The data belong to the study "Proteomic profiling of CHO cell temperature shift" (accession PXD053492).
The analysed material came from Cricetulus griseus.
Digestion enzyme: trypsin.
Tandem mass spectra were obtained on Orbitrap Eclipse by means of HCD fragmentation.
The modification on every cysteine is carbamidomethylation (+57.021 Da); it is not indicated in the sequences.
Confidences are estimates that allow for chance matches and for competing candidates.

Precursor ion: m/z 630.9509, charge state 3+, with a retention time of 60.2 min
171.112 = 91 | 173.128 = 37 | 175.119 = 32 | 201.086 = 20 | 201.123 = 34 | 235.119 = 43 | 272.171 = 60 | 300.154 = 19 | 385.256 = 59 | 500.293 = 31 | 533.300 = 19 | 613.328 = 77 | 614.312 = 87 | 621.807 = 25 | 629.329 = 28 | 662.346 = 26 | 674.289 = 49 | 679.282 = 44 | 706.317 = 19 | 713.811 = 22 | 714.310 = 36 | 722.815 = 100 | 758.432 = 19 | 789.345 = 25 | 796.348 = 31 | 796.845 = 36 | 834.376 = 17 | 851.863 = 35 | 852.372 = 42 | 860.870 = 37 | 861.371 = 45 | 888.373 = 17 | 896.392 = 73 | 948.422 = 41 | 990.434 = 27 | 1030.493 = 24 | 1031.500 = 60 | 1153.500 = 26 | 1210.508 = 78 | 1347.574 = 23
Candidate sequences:
1) VAEFPHGYSNCEDIPR: 99%
PTMs: only the fixed ones
Chemical formula: C82H119N23O27S
Error: -3.1 ppm
Measured neutral mass: 1889.831 Da
Residues whose order the peaks leave open: S9-N10, E12-D13
Fragment annotation:
- y1 +R, 175.119
- y2 +P, 272.171
- y3 +I, 385.256
- y5 +ED, 629.329
- y6 +C, 789.345
- y8 +SN, 990.434
- y9 +Y, 1153.500
- y10 +G, 1210.508
- y11 +H, 1347.574
- y11(2+), 674.289
- y12(2+) +P, 722.815
- y13(2+) +F, 796.348
- y14(2+) +E, 860.870
- y15(2+) +A, 896.392
- b2 +VA, 171.112
- b3 +E, 300.154
- y12-H2O(2+), 713.811
- y12-NH3(2+), 714.310
- y14-H2O(2+), 851.863
- int. AE, 201.086
- int. PH, 235.119
- y13(2+) 13C, 796.845
- y14-H2O(2+) 13C, 852.372
- y14(2+) 13C, 861.371